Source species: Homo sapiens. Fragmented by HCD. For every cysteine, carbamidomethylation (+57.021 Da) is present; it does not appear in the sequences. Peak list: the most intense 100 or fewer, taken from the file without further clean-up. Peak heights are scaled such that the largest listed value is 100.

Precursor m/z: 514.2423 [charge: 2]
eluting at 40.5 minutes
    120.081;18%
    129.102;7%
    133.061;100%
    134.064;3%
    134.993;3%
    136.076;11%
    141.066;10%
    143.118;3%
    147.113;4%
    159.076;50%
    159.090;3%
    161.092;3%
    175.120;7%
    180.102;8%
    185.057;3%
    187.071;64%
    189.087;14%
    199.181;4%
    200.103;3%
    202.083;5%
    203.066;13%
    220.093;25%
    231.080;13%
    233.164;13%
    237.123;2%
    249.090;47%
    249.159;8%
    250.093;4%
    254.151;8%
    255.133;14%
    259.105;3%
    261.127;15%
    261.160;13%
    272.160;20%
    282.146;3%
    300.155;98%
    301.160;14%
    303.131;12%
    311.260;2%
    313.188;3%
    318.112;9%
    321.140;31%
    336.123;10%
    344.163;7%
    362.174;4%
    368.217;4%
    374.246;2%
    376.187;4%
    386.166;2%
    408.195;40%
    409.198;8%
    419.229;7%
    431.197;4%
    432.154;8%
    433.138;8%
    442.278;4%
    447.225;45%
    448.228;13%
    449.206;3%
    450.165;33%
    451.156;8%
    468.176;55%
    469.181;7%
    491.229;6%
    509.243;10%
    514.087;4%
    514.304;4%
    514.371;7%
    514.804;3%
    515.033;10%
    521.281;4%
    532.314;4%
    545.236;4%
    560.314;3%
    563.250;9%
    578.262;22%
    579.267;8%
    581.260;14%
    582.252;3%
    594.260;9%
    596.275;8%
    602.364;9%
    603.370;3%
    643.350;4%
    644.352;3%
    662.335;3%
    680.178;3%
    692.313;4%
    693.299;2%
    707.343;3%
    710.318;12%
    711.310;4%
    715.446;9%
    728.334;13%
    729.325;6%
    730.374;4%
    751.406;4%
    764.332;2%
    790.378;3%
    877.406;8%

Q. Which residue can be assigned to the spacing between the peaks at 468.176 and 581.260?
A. With a residue mass of 113.084, leucine or isoleucine (L/I) matches the gap of 113.084.

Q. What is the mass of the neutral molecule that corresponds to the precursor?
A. Neutral mass: 1026.470 Da; formula: (m/z − 1.00728) × 2.

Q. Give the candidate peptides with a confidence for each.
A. DAIFIM(+15.99)TSN
Confidence: very high

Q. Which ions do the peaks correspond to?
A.
133.061 y1
220.093 y2
321.140 y3
468.176 y4
581.260 y5
728.334 y6
187.071 b2
300.155 b3
447.225 b4
707.343 b6
202.083 y2-H2O
203.066 y2-NH3
303.131 y3-H2O
450.165 y4-H2O
563.250 y5-H2O
710.318 y6-H2O
282.146 b3-H2O
643.350 b6-CH4SO
790.378 b7-H2O
877.406 b8-H2O
159.076 a2
272.160 a3
419.229 a4
161.092 TS-CO internal
189.087 TS internal
231.080 M(+15.99)T-H2O internal
233.164 IF-CO internal
249.090 M(+15.99)T internal
261.127 IM(+15.99) internal
261.160 IF internal
318.112 M(+15.99)TS-H2O internal
336.123 M(+15.99)TS internal
344.163 IM(+15.99)T-H2O internal
362.174 IM(+15.99)T internal
374.246 IFI internal
408.195 FIM(+15.99) internal
449.206 IM(+15.99)TS internal
509.243 FIM(+15.99)T internal
521.281 IFIM(+15.99) internal
120.081 Imm-F
134.064 y1 M+1
250.093 M(+15.99)T internal M+1
301.160 b3 M+1
409.198 FIM(+15.99) internal M+1
448.228 b4 M+1
469.181 y4 M+1
644.352 b6-CH4SO M+1